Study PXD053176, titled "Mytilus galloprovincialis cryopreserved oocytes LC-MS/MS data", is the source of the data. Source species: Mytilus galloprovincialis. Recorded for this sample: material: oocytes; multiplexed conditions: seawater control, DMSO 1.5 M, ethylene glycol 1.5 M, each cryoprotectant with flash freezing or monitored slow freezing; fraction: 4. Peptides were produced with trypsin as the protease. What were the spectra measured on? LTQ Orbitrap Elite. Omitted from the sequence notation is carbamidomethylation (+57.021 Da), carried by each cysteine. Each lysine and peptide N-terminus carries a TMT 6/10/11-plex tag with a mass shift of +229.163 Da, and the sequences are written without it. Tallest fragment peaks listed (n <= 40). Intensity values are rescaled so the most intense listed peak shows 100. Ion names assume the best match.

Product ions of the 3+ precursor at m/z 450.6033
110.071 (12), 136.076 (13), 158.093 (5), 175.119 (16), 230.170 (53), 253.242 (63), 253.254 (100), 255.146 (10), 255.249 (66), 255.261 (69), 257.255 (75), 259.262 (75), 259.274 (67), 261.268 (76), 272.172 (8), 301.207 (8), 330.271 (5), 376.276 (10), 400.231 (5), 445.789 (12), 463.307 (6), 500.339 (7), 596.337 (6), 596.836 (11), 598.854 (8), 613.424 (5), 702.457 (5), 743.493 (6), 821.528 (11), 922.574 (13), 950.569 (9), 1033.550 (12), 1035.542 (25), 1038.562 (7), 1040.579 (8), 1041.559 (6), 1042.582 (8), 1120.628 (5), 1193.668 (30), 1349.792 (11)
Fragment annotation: 230.170 intact tag, 175.119 y1, 136.076 Y immonium, 922.574 a4, 821.528 b3, 1349.792 precursor, 255.146 y2-NH3, 950.569 b4, 272.172 y2, 301.207 b1, 400.231 y3, 158.093 y1-NH3
Hits:
* AYKEQPR	probable, 90%
PTMs: only the fixed ones
Calculated mass: 1348.7869 Da
Precursor error: +0.9 ppm
Share of listed intensity explained: 17%
Cleavages seen: 5 of 6
Organism: Mytilus galloprovincialis
Precursor neutral mass: 1348.788 Da
Order not fixed by the main ion series: Y2-K3